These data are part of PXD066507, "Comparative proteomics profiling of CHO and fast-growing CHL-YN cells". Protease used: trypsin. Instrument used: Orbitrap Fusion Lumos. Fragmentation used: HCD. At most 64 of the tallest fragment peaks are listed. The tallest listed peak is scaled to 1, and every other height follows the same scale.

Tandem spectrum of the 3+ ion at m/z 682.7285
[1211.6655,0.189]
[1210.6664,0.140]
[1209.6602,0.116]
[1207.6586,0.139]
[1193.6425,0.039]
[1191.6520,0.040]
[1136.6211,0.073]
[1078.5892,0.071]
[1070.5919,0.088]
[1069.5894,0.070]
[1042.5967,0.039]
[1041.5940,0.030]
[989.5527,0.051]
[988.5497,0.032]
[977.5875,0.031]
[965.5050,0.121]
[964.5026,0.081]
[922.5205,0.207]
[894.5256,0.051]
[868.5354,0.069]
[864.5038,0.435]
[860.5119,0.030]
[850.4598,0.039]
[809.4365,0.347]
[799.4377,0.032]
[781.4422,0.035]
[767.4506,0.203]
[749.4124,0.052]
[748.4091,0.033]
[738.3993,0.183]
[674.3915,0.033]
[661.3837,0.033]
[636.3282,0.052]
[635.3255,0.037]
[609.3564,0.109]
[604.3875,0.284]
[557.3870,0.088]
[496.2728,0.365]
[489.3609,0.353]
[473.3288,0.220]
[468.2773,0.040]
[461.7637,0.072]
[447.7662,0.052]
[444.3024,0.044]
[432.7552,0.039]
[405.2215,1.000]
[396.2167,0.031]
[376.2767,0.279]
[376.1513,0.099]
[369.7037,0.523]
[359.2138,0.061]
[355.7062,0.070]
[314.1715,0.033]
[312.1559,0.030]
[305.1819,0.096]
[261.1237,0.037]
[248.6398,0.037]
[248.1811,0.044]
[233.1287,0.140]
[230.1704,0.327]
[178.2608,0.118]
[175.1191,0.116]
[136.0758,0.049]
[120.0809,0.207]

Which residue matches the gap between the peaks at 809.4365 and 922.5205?
The gap equals 113.0840 and corresponds to leucine or isoleucine (L/I), which has a residue mass of 113.0841.

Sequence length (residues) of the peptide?
Number of residues: 13.

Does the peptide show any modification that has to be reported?
Yes. To report: a TMT 6/10/11-plex tag on the N-terminus and a TMT 6/10/11-plex tag on K13.

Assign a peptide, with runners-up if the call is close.
#1 [TMT6plex]-EHLEALFLPYDLK[TMT6plex] (confidence 0.99)

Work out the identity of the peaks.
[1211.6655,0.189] [?]
[1210.6664,0.140] [?]
[1209.6602,0.116] [?]
[1207.6586,0.139] [?]
[1193.6425,0.039] [?]
[1191.6520,0.040] [?]
[1136.6211,0.073] [?]
[1078.5892,0.071] [?]
[1070.5919,0.088] [b(7) 13C]
[1069.5894,0.070] [b(7)]
[1042.5967,0.039] [a(7) 13C]
[1041.5940,0.030] [a(7)]
[989.5527,0.051] [?]
[988.5497,0.032] [?]
[977.5875,0.031] [y(6)]
[965.5050,0.121] [?]
[964.5026,0.081] [?]
[922.5205,0.207] [b(6)]
[894.5256,0.051] [a(6)]
[868.5354,0.069] [?]
[864.5038,0.435] [y(5)]
[860.5119,0.030] [?]
[850.4598,0.039] [?]
[809.4365,0.347] [b(5)]
[799.4377,0.032] [?]
[781.4422,0.035] [a(5)]
[767.4506,0.203] [y(4)]
[749.4124,0.052] [?]
[748.4091,0.033] [?]
[738.3993,0.183] [b(4)]
[674.3915,0.033] [?]
[661.3837,0.033] [?]
[636.3282,0.052] [?]
[635.3255,0.037] [?]
[609.3564,0.109] [b(3)]
[604.3875,0.284] [y(3)]
[557.3870,0.088] [?]
[496.2728,0.365] [b(2)]
[489.3609,0.353] [y(2)]
[473.3288,0.220] [?]
[468.2773,0.040] [a(2)]
[461.7637,0.072] [b(6)²⁺]
[447.7662,0.052] [?]
[444.3024,0.044] [?]
[432.7552,0.039] [y(5)²⁺]
[405.2215,1.000] [b(5)²⁺]
[396.2167,0.031] [b(5)-H2O²⁺]
[376.2767,0.279] [y(1)]
[376.1513,0.099] [int(PYD)]
[369.7037,0.523] [b(4)²⁺]
[359.2138,0.061] [b(1)]
[355.7062,0.070] [?]
[314.1715,0.033] [int(LEA)]
[312.1559,0.030] [?]
[305.1819,0.096] [b(3)²⁺]
[261.1237,0.037] [int(PY)]
[248.6398,0.037] [b(2)²⁺]
[248.1811,0.044] [?]
[233.1287,0.140] [int(PY-CO)]
[230.1704,0.327] [cleaved tag]
[178.2608,0.118] [?]
[175.1191,0.116] [?]
[136.0758,0.049] [immonium Y]
[120.0809,0.207] [immonium F]

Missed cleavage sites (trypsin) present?
Zero missed sites.

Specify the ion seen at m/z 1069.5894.
m/z 1069.5894 corresponds to b(7), i.e. the first 7 residues (EHLEALF), charge 1+.

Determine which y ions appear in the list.
y1, y2, y3, y4, y5 and y6.